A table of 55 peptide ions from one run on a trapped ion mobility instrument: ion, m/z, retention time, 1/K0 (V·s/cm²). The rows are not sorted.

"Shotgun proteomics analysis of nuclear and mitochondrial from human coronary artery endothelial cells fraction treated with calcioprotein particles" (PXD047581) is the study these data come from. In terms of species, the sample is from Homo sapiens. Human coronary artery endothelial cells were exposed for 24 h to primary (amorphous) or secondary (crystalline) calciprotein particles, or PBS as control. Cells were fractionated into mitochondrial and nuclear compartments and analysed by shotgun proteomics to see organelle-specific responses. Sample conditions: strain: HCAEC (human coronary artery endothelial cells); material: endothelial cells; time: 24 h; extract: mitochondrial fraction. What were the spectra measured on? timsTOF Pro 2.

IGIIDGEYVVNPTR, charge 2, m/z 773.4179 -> 1/K0 0.999, RT 35.8 min
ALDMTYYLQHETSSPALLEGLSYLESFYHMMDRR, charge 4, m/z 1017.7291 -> 1/K0 1.160, RT 53.4 min
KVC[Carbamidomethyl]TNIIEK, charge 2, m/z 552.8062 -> 1/K0 0.872, RT 9.8 min
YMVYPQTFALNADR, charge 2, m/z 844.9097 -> 1/K0 1.065, RT 37.3 min
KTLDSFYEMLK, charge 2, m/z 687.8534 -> 1/K0 0.991, RT 34.0 min
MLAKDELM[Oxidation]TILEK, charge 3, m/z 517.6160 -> 1/K0 0.768, RT 35.5 min
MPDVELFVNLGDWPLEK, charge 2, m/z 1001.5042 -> 1/K0 1.160, RT 52.5 min
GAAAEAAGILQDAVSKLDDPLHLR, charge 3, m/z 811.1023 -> 1/K0 1.054, RT 50.2 min
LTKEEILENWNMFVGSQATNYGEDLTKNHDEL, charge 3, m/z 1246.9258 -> 1/K0 1.139, RT 47.2 min
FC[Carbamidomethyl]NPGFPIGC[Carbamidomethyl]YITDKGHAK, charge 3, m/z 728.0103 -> 1/K0 0.924, RT 31.2 min
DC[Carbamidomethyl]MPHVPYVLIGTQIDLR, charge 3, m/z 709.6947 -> 1/K0 0.890, RT 47.0 min
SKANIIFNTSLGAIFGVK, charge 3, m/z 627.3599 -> 1/K0 0.897, RT 47.2 min
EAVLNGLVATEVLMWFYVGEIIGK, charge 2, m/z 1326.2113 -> 1/K0 1.356, RT 54.7 min
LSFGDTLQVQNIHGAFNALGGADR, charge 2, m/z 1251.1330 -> 1/K0 1.298, RT 43.8 min
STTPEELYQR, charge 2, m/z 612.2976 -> 1/K0 0.916, RT 15.0 min
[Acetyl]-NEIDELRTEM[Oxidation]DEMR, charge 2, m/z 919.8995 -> 1/K0 1.171, RT 42.8 min
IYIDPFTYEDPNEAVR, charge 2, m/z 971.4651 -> 1/K0 1.127, RT 42.7 min
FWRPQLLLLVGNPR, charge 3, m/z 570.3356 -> 1/K0 0.855, RT 45.8 min
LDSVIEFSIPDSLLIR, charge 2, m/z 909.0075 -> 1/K0 1.119, RT 52.1 min
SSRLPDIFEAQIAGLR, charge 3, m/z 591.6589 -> 1/K0 0.834, RT 42.7 min
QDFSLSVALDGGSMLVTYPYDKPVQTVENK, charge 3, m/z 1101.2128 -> 1/K0 1.137, RT 48.2 min
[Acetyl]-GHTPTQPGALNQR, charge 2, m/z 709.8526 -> 1/K0 0.957, RT 11.1 min
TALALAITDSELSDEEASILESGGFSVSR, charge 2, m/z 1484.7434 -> 1/K0 1.416, RT 51.8 min
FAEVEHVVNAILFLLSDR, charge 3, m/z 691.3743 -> 1/K0 0.882, RT 54.4 min
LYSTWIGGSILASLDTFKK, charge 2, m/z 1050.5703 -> 1/K0 1.322, RT 50.8 min
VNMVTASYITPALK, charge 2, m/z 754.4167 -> 1/K0 1.032, RT 35.6 min
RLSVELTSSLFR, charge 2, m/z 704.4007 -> 1/K0 0.992, RT 34.6 min
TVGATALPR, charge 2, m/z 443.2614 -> 1/K0 0.786, RT 13.1 min
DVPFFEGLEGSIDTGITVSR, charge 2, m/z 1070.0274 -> 1/K0 1.215, RT 51.4 min
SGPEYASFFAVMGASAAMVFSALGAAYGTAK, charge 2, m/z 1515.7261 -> 1/K0 1.451, RT 54.6 min
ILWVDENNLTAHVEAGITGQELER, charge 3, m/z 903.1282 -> 1/K0 1.122, RT 45.0 min
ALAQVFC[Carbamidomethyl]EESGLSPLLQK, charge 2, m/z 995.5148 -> 1/K0 1.149, RT 44.9 min
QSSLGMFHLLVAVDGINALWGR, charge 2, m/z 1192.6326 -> 1/K0 1.300, RT 52.5 min
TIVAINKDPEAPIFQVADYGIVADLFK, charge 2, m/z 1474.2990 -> 1/K0 1.449, RT 52.6 min
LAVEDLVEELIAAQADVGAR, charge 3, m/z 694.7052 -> 1/K0 0.947, RT 53.7 min
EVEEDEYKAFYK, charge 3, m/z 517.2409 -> 1/K0 0.806, RT 19.8 min
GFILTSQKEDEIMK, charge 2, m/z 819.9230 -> 1/K0 1.102, RT 26.9 min
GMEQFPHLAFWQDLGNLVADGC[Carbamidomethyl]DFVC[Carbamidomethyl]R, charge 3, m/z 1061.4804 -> 1/K0 1.119, RT 52.7 min
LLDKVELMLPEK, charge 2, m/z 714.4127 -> 1/K0 1.003, RT 35.7 min
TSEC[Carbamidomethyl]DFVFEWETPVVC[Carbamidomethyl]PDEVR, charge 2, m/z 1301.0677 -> 1/K0 1.283, RT 49.1 min
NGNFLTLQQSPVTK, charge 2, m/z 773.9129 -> 1/K0 1.014, RT 29.3 min
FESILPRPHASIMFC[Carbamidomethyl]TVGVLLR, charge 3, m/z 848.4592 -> 1/K0 0.981, RT 47.5 min
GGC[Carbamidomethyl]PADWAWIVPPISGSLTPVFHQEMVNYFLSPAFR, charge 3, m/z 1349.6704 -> 1/K0 1.172, RT 54.0 min
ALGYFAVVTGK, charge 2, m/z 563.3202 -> 1/K0 0.889, RT 33.8 min
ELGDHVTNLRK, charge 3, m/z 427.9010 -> 1/K0 0.719, RT 9.6 min
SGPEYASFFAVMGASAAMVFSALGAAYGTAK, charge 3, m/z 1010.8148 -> 1/K0 1.213, RT 54.6 min
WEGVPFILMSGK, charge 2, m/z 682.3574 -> 1/K0 0.937, RT 47.7 min
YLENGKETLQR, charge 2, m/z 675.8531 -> 1/K0 0.986, RT 10.0 min
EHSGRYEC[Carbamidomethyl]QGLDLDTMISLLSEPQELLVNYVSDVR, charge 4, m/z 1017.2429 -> 1/K0 0.952, RT 54.3 min
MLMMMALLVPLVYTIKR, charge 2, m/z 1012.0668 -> 1/K0 1.321, RT 54.2 min
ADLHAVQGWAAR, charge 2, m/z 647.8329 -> 1/K0 0.952, RT 19.1 min
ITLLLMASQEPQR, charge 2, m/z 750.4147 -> 1/K0 1.059, RT 38.8 min
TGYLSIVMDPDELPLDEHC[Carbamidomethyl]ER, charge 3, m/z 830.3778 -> 1/K0 1.003, RT 45.2 min
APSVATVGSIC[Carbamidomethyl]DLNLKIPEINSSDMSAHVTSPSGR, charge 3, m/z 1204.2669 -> 1/K0 1.214, RT 43.7 min
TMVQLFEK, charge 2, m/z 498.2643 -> 1/K0 0.823, RT 27.5 min